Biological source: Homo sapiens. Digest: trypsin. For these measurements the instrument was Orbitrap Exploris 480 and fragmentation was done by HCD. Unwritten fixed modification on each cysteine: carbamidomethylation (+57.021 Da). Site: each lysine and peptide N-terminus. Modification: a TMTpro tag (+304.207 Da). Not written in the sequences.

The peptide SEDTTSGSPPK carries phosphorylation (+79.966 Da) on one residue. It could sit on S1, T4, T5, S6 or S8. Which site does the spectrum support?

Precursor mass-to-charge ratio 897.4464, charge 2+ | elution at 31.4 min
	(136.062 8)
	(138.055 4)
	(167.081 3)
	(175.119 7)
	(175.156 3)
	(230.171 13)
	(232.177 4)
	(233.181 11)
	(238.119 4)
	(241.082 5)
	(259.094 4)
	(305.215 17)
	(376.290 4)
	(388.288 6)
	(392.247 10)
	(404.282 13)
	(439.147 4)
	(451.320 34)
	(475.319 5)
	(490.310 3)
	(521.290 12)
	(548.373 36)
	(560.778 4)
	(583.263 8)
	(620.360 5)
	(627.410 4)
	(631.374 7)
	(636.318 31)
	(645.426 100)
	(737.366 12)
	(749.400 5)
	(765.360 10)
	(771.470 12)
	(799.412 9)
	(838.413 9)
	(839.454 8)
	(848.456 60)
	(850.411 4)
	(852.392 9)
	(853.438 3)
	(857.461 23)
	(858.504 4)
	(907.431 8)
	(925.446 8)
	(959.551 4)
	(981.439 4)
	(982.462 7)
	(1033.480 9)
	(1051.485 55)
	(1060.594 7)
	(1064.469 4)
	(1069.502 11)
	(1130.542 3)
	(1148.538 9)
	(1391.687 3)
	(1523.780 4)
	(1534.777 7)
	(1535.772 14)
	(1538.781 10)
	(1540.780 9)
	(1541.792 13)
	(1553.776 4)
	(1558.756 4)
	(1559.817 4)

b6+ at 925.446 and b7+ at 982.462: consistent with S8, not with S6. A fit to b5+ at 838.413, b6+ at 925.446 and b7+ at 982.462 is obtained with S8 and not with T5. A fit to b4+ at 737.366, b5+ at 838.413 and b6+ at 925.446 is obtained with S8 and not with T4. Site = S8; peptide = SEDTTSGS(ph)PPK.

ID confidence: confident
Labelled peaks:
m/z 305.215: tag ion
m/z 392.247: b1+
m/z 451.320: y1+
m/z 521.290: b2+
m/z 548.373: y2+
m/z 636.318: b3+
m/z 645.426: y3+
m/z 737.366: b4+
m/z 771.470: y5-H3PO4+
m/z 838.413: b5+
m/z 848.456: precursor-H3PO4++
m/z 858.504: y6-H3PO4+
m/z 907.431: b6-H2O+
m/z 925.446: b6+
m/z 959.551: y7-H3PO4+
m/z 982.462: b7+
m/z 1051.485: b8-H3PO4+
m/z 1060.594: y8-H3PO4+
m/z 1148.538: b9-H3PO4+